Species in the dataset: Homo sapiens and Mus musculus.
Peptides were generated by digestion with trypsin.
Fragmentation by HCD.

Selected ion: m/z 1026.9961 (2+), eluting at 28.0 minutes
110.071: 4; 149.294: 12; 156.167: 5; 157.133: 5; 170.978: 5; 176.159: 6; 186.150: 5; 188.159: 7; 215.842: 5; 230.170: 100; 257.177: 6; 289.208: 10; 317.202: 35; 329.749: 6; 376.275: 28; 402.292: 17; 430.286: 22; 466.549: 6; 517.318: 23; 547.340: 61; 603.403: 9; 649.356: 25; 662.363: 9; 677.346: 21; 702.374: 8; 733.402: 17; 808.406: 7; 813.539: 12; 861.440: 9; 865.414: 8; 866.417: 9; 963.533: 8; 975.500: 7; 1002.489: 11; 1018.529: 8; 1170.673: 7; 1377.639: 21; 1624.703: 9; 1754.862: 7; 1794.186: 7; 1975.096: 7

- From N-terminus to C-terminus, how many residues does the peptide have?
  Peptide length = 15 residues.

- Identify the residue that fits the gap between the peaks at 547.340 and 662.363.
  The separation is 115.023, consistent with aspartate (D) at residue mass 115.027.

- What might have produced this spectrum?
  [TMT6plex]-SISC[Carbamidomethyl]PSC[Carbamidomethyl]NGQADGNK[TMT6plex], probability 99%

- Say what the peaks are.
  cleaved tag (230.170), y3 (547.340), b1 (317.202), y1 (376.275), a4 (649.356), b3 (517.318), b2 (430.286), b4 (677.346), a2 (402.292), y5 (733.402), a1 (289.208), b6 (861.440), y4 (662.363)

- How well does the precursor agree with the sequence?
  By calculation the m/z is 1026.9958, which means an error of +0.3 ppm.

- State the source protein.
  Teneurin-3 (TENM3, Q9P273, Homo sapiens), residues 1157 to 1171 (not unique: other genes encoding it, 1).

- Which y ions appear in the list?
  y1, y3, y4 and y5.

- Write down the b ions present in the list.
  b1, b2, b3, b4 and b6.